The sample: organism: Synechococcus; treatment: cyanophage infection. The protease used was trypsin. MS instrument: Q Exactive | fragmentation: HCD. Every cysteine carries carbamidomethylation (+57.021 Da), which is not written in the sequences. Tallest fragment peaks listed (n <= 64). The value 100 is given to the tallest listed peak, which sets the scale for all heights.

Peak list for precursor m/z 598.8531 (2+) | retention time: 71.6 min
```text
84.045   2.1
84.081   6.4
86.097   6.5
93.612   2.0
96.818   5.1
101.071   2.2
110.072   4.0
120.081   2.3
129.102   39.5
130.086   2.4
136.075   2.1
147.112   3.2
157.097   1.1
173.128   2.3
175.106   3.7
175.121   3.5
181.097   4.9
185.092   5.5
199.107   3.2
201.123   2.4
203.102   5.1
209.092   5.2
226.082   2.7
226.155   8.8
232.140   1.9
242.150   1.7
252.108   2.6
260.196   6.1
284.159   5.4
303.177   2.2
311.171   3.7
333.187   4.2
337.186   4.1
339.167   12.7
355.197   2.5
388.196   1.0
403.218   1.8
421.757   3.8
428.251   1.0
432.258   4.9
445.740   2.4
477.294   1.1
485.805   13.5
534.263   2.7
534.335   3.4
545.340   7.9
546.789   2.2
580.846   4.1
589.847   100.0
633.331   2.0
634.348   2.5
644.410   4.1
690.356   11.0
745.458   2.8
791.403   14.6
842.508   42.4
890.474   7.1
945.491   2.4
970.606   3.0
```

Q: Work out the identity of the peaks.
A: 175.121 [y1+ +R], 333.187 [y3+ +SA], 432.258 [y4+ +V], 545.340 [y5+ +L], 644.410 [y6+ +V], 745.458 [y7+ +T], 842.508 [y8+ +P], 421.757 [y8++], 970.606 [y9+ +K], 485.805 [y9++], 534.335 [y10++ +P], 355.197 [b3+ +EPK], 477.294 [y9-NH3++], 209.092 [b2-H2O+], 337.186 [b3-H2O+], 634.348 [b6-H2O+], 199.107 [a2+], 589.847 [precursor-H2O++], 173.128 [internal TV-CO], 201.123 [internal TV], 226.155 [internal PK], 84.045 [immonium E-H2O], 84.081 [immonium K-NH3], 86.097 [immonium L/I]

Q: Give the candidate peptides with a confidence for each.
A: EPKPTVLVSAR (confidence 0.99)

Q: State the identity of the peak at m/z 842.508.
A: The ion at m/z 842.508 is y8+, corresponding to the last 8 residues (PTVLVSAR), charge 1+.